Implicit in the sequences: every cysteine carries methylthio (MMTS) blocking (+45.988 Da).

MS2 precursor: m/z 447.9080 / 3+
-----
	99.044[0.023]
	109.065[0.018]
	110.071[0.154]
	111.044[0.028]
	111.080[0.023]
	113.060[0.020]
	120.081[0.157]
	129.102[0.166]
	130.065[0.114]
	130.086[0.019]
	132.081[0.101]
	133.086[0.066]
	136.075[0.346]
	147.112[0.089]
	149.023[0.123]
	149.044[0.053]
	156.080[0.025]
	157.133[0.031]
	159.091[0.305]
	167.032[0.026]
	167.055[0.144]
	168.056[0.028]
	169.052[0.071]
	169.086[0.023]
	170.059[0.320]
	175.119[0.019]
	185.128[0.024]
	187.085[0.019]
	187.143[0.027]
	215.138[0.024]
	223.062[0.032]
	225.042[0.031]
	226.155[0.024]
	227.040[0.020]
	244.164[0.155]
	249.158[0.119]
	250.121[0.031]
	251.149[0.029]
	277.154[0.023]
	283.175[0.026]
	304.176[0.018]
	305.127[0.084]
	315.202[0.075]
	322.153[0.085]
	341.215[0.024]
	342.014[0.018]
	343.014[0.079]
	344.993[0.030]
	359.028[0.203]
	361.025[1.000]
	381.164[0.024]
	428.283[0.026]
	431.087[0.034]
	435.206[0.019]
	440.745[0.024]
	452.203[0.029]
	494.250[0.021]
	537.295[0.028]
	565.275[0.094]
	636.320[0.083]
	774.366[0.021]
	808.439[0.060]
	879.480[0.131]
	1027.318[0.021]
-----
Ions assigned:
y1 +K	147.11
y2 +P	244.16
y3 +A	315.20
y4 +I	428.28
y5²⁺ +H	283.18
y7 +GW	808.44
y8 +A	879.48
y1-H2O	129.10
y1-NH3	130.09
y2-H2O	226.16
a2	322.15
GWH internal	381.16
AGWH internal	452.20
GWHI internal	494.25
Imm-H	110.07
Imm-Y	136.08
Imm-W	159.09
Call: WYLAGWHIAPK
Estimated confidence: 99%
Modifications: none
Formula: C68H92N16O13
Intensity explained: 33%
Protein: Oxysterol-binding protein homolog 6 (OSH6, Q02201)
Location: 112-122
Taxon: Saccharomyces cerevisiae
Stretches of unproven order: W1-L3, G5-W6

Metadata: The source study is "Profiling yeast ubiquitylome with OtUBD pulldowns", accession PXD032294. The sample under study is from Saccharomyces cerevisiae. Proteins were cut into peptides with trypsin. Tandem mass spectra were obtained on Q Exactive.